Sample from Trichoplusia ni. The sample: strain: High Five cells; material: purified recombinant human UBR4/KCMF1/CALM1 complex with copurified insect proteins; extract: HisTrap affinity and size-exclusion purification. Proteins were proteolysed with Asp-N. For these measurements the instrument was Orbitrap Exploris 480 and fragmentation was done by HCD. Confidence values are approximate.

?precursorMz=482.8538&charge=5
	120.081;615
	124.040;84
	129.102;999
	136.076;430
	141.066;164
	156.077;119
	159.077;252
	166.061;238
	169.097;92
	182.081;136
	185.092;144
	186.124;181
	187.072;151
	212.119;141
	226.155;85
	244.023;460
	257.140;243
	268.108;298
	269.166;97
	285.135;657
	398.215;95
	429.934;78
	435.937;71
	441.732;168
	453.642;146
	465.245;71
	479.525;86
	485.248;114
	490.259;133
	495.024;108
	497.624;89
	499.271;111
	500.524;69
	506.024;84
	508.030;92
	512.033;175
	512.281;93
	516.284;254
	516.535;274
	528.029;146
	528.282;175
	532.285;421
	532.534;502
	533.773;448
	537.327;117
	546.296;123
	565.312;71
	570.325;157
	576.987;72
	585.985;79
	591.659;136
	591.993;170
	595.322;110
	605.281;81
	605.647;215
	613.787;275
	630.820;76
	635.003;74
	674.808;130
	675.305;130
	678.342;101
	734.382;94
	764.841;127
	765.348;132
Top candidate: DPQTKM[Oxidation]LILKC[Carbamidomethyl]PSSSGNPKRH
Certainty: 90%
Modified residues: oxidation on M6 and carbamidomethylation on C11
Molecular formula: C101H172N32O32S2
Theoretical neutral mass: 2409.2257 Da
Backbone bonds with an ion: 9 of 20
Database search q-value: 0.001
Species: Trichoplusia ni
What each peak is: 156.077 [y1], 185.092 [a2], 269.166 [y4^2], 398.215 [y7^2], 441.732 [y8^2], 485.248 [y9^2], 533.773 [y10^2], 537.327 [y4], 565.312 [y15^3], 605.281 [y11-17^2], 613.787 [y11^2], 734.382 [y13^2]